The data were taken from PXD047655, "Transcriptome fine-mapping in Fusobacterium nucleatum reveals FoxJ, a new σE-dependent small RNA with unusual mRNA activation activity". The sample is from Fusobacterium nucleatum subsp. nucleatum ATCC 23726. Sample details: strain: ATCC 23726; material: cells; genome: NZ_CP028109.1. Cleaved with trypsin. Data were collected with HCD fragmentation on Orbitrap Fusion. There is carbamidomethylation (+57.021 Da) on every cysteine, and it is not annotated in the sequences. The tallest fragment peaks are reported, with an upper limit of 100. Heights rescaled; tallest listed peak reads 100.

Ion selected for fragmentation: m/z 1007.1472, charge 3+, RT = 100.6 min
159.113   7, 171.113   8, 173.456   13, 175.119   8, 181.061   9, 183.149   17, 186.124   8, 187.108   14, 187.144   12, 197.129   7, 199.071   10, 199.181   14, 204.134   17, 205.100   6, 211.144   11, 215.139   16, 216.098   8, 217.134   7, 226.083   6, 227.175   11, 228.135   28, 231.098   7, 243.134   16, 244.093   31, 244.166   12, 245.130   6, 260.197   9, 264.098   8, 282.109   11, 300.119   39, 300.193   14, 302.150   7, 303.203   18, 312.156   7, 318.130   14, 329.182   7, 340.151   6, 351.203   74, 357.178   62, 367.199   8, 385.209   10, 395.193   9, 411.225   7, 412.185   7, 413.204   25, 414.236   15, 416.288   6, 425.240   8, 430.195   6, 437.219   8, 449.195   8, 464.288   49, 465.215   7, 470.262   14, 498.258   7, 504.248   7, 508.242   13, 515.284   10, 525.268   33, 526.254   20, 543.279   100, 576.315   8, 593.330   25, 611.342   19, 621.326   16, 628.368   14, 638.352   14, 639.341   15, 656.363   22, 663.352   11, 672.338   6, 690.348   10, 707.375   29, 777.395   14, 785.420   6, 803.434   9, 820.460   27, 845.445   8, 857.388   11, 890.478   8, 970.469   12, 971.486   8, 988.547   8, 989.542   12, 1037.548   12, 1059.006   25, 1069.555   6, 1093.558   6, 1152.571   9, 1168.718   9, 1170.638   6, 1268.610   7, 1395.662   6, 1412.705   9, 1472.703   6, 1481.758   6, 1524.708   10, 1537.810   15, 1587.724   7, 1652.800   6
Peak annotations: 303.20: y3+ +GVK; 416.29: y4+ +I; 576.32: y5+ +C; 663.35: y6+ +S; 777.40: y7+ +N; 890.48: y8+ +L; 1037.55: y9+ +F; 1152.57: y10+ +D; 1395.66: y12+ +QD; 1524.71: y13+ +E; 1652.80: y14+ +K; 1059.01: y18++; 318.13: b3+ +EST; 199.07: b2-H2O+; 300.12: b3-H2O+; 413.20: b4-H2O+
Matches:
#1 ESTIIETEPFGYKEQDDFLNSCIGVK (confidence 95%)
PTMs: only the fixed ones; Theoretical neutral mass: 3018.4168 Da; Precursor mass error: +1.0 ppm; Explained intensity: 16%; Bonds covered: 13 of 25; Protein match: Bifunctional folate synthesis protein (folK, D5RF45); Location: 155-180; Organism: Fusobacterium nucleatum